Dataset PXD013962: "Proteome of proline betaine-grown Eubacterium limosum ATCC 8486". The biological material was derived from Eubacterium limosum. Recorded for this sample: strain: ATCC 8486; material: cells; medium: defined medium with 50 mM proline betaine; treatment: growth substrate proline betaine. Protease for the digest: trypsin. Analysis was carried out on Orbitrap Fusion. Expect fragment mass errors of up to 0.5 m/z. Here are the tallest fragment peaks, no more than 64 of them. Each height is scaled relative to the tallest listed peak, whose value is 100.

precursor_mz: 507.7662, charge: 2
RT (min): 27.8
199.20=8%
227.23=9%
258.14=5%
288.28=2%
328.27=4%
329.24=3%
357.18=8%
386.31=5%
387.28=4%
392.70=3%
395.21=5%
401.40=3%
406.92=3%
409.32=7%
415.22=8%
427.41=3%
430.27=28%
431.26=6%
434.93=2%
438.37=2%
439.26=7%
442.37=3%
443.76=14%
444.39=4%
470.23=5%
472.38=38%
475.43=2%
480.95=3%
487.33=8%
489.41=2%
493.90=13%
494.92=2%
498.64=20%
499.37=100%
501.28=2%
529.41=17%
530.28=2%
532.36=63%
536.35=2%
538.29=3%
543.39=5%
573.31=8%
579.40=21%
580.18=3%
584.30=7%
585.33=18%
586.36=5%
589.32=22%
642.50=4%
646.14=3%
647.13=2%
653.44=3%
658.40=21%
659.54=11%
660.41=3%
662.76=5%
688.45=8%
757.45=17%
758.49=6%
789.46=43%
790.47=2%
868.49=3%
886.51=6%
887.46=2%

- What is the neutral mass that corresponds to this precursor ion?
  The expression (m/z − 1.00728) × 2 evaluates to 1013.518 Da.

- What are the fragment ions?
  - y3, 430.27
- y4, 543.39
- y5, 658.40
- y6, 757.45
- y7, 886.51
- y7^2+, 443.76
- b3, 258.14
- b4, 357.18
- b5, 472.38
- b6, 585.33
- precursor-18^2+, 498.64
- y3 iso1, 431.26
- b6 iso1, 586.36
- y5 iso1, 659.54
- y6 iso1, 758.49
- y7 iso1, 887.46

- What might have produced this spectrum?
  1. GAEVDIPWK (0.99)

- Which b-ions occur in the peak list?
  b3, b4, b5 and b6.

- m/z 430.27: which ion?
  m/z 430.27, ion y3, the last 3 residues (PWK), charge 1+.